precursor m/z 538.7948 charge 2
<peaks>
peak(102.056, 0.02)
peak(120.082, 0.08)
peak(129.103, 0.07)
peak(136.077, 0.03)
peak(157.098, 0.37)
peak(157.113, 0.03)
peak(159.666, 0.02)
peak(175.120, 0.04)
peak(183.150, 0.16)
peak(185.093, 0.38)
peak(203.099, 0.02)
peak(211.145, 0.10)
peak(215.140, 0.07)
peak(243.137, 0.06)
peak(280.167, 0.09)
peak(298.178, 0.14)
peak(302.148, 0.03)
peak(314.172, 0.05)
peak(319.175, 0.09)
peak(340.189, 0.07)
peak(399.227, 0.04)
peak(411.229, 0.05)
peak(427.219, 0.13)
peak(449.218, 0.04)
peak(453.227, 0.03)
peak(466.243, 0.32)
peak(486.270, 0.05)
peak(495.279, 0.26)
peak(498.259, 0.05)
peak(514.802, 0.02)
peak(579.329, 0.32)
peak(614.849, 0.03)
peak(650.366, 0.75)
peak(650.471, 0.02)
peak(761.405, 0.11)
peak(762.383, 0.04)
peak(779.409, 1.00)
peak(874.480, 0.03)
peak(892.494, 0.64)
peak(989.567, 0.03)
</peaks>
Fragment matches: 175.120 = y1 +R, 319.175 = y3 +GS, 466.243 = y4 +F, 579.329 = y5 +L, 650.366 = y6 +A, 779.409 = y7 +E, 892.494 = y8 +L, 495.279 = y9^2 +P, 185.093 = b2 +SP, 298.178 = b3 +L, 427.219 = b4 +E, 498.259 = b5 +A, 302.148 = y3-NH3, 449.218 = y4-NH3, 761.405 = y7-H2O, 762.383 = y7-NH3, 874.480 = y8-H2O, 486.270 = y9-H2O^2, 280.167 = b3-H2O, 157.098 = a2, 399.227 = a4, 183.150 = PL-CO internal, 211.145 = PL internal, 215.140 = LE-CO internal, 243.137 = LE internal, 314.172 = LEA internal, 340.189 = PLE internal, 411.229 = PLEA internal, 102.056 = imm E, 120.082 = imm F
Peptide: SPLEALFGSR - secure, 99%
Modified residues: none; Calculated monoisotopic mass: 1075.5662 Da; Mass error: +8.2 ppm; Intensity explained: 95%; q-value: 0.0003

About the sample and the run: Cleavage enzyme: trypsin. Spectra from Orbitrap Exploris 480, fragmentation method HCD.